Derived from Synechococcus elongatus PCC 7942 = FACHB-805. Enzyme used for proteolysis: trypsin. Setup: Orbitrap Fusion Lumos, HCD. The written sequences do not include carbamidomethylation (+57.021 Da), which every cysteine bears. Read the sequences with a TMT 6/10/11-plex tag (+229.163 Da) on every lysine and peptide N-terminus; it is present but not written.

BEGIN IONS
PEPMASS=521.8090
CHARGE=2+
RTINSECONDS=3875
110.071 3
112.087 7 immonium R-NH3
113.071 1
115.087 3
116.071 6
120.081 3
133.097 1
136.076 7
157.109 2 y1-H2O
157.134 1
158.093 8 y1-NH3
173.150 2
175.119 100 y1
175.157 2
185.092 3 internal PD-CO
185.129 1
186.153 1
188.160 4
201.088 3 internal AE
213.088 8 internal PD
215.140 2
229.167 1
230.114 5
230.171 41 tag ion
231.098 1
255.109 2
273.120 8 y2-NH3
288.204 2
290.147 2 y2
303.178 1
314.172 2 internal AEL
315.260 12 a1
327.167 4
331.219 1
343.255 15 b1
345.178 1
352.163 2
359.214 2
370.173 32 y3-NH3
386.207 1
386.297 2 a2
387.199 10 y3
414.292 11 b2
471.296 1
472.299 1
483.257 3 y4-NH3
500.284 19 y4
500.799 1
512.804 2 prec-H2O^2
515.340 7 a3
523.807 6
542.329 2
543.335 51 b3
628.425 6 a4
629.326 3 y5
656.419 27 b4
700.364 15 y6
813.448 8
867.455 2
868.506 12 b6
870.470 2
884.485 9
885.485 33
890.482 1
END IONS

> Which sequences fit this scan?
{"LAELPDR": "99%"}

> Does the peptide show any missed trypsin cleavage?
No.

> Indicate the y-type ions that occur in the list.
y1, y2, y3, y4, y5 and y6.

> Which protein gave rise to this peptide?
UvrABC system protein A (uvrA, Q31PZ0), residues 163 to 169.

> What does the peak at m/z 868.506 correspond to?
For m/z 868.506, the assignment is b6: the first 6 residues (LAELPD), charge 1+.